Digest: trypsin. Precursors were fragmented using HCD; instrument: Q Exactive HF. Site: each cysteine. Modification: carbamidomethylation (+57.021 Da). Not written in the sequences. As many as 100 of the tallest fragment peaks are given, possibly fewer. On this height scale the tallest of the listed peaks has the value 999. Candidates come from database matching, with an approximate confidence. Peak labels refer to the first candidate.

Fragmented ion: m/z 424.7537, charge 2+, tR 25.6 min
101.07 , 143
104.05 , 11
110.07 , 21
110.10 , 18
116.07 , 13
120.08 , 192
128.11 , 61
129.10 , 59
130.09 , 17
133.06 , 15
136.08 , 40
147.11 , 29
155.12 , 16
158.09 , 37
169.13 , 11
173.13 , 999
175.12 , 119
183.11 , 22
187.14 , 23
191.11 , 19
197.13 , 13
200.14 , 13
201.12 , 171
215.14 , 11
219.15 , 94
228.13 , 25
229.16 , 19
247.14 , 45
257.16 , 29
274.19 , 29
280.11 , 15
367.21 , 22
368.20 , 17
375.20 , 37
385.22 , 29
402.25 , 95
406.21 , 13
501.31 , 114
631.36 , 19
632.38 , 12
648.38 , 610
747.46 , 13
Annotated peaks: y(1) +R (175.12) | y(2) +V (274.19) | y(3) +Q (402.25) | y(4) +V (501.31) | y(5) +F (648.38) | y(6) +V (747.46) | b(2) +TV (201.12) | y(1)-NH3 (158.09) | y(2)-NH3 (257.16) | y(3)-NH3 (385.22) | y(5)-NH3 (631.36) | b(2)-H2O (183.11) | a(2) (173.13) | VQ-CO internal (200.14) | VF-CO internal (219.15) | VQ internal (228.13) | VF internal (247.14) | FVQ internal (375.20) | imm Q (101.07) | imm F (120.08)
Possible peptides:
1. TVFVQVR (confidence 0.99)
Modified residues: none | Theoretical neutral mass: 847.4916 Da | Matched intensity: 86% | Backbone bonds with an ion: 6 of 6 | Order taken from the database: none